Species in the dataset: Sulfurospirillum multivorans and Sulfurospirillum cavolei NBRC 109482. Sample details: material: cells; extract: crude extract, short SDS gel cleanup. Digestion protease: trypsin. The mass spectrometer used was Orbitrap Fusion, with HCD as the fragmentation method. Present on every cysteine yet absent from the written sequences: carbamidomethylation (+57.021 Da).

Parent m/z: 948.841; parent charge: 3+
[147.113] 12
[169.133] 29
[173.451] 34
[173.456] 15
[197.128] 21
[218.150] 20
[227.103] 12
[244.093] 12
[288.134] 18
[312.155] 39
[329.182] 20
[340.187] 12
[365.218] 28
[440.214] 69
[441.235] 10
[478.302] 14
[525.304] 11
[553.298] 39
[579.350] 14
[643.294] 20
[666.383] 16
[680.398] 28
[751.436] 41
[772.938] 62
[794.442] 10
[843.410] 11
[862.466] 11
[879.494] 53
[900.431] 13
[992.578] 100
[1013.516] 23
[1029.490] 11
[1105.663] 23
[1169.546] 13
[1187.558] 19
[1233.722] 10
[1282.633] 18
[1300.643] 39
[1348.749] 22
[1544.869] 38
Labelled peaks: 147.113 y1 +K, 218.150 y2 +A, 365.218 y3 +F, 478.302 y4 +L, 579.350 y5 +T, 680.398 y6 +T, 751.436 y7 +A, 879.494 y8 +Q, 992.578 y9 +I, 1105.663 y10 +I, 1233.722 y11 +Q, 1348.749 y12 +D, 1544.869 y14 +PV, 772.938 y14²⁺, 288.134 b2 +WT, 1029.490 b9, 1187.558 b11 +TG, 1300.643 b12 +I, 862.466 y8-NH3, 1169.546 b11-H2O, 1282.633 b12-H2O, 169.133 PV-CO internal, 197.128 PV internal, 227.103 PE internal, 244.093 DQ internal, 312.155 PVD internal, 340.187 PEL internal, 440.214 PVDQ internal, 441.235 TPEL internal, 553.298 PVDQI internal, 643.294 PELTSD internal, 666.383 PVDQII internal
Candidate sequences: {"WTPELTSDVTGIPVDQIIQATTLFAK": "99%"}
PTMs: none | Formula: C130H206N30O41 | Matched intensity: 86% | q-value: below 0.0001 | Protein: Formate dehydrogenase, catalytic subunit alpha FdhA (fdhA3, A0AA86AQU3) | Protein positions: 310-335